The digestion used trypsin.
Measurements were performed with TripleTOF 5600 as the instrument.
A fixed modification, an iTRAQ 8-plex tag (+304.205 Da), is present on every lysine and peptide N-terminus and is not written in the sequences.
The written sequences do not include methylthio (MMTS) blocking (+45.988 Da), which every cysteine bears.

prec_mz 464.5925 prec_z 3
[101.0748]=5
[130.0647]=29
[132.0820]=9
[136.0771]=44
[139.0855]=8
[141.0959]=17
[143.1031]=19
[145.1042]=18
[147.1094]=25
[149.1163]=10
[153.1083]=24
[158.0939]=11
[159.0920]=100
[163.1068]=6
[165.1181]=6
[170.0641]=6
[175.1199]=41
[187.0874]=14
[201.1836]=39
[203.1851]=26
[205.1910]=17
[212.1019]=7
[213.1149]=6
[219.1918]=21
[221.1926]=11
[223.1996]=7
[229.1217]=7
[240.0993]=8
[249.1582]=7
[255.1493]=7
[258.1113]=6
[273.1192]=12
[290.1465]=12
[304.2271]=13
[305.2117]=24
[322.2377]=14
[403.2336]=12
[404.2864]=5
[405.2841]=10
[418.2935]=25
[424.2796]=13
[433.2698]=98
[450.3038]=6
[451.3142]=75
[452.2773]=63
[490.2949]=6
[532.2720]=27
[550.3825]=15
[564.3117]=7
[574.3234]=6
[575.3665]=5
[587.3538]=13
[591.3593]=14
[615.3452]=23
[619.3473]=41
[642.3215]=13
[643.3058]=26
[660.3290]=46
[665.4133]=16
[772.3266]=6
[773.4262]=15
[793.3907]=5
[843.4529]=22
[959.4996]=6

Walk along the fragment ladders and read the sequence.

The precursor m/z of 464.5925 at charge 3+ translates to a neutral mass of 1390.756 Da.

y-ion series, C-terminus onward, starting at 19.018 (water plus a proton):
y1 175.1199: +156.1021 = R
y2 290.1465: +115.0266 = D
y3 403.2336: +113.0871 = L/I
y4 532.2720: +129.0384 = E
y5 660.3290: +128.0570 = Q
y6 773.4262: +113.0972 = L/I
y7 959.4996: +186.0734 = W
What remains between the final y ion and the whole peptide (MH+)? 432.26 = Q with the terminal +304.21

b-ion series, N-terminus onward, starting at 1.007 (a proton):
b1 433.2698: +432.2625 = Q with the terminal +304.21
b2 619.3473: +186.0775 = W

The peptide in the match is QWLQEIDR, at 1390.751 Da by calculation. The steps do not tell L from I, so the letters chosen there are not shown by the ladders.

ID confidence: 99%
Ions assigned: 158.09 [y1-NH3] | 159.09 [W immonium] | 175.12 [y1] | 240.10 [internal-QE-H2O] | 258.11 [internal-QE] | 273.12 [y2-NH3] | 290.15 [y2] | 305.21 [cleaved tag] | 403.23 [y3] | 405.28 [a1] | 433.27 [b1] | 532.27 [y4] | 591.36 [a2] | 619.35 [b2] | 642.32 [y5-H2O] | 643.31 [y5-NH3] | 660.33 [y5] | 773.43 [y6] | 843.45 [b4-NH3] | 959.50 [y7]